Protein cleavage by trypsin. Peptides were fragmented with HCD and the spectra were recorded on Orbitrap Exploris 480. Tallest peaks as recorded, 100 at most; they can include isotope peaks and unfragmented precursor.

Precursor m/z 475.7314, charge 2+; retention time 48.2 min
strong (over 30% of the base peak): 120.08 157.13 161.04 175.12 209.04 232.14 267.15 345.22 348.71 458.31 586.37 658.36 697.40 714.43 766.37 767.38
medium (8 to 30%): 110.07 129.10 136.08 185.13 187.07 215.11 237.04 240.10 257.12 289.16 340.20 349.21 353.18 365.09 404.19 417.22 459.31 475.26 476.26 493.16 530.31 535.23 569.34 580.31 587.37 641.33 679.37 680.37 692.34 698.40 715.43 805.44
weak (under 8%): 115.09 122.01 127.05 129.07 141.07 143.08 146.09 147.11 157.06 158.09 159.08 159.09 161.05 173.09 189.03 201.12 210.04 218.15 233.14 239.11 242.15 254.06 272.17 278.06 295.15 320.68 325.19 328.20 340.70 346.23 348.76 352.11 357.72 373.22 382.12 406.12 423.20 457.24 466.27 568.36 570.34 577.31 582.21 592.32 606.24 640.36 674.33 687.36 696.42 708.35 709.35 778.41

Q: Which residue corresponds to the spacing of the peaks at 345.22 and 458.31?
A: The observed gap, 113.09, agrees with the residue mass of leucine or isoleucine (L/I), 113.08.

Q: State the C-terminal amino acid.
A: It is arginine (R).

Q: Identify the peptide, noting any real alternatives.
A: SC[Methylthio]QQLIGR, almost certain

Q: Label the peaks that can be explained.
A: 158.09 is y1-NH3+, 175.12 is y1+, 209.04 is a2+, 210.04 is a2+ isotope, 215.11 is y2-NH3+, 232.14 is y2+, 233.14 is y2+ isotope, 237.04 is b2+, 242.15 is int(QL), 257.12 is int(QQ), 278.06 is int(C[Methylthio]Q), 328.20 is y3-NH3+, 345.22 is y3+, 346.23 is y3+ isotope, 357.72 is y6++, 365.09 is b3+, 406.12 is int(C[Methylthio]QQ), 458.31 is y4+, 459.31 is y4+ isotope, 493.16 is b4+, 569.34 is y5-NH3+, 570.34 is y5-NH3+ isotope, 586.37 is y5+, 587.37 is y5+ isotope, 606.24 is b5+, 697.40 is y6-NH3+, 698.40 is y6-NH3+ isotope, 714.43 is y6+, 715.43 is y6+ isotope

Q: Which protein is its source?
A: Aldehyde oxidase 3 (Aox3, Q5QE80), residues 475 to 482; it is shared, with other genes numbering 2.

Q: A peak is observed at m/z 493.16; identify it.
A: Peak m/z 493.16 -> b4+: the first 4 residues (SCQQ), charge 1+.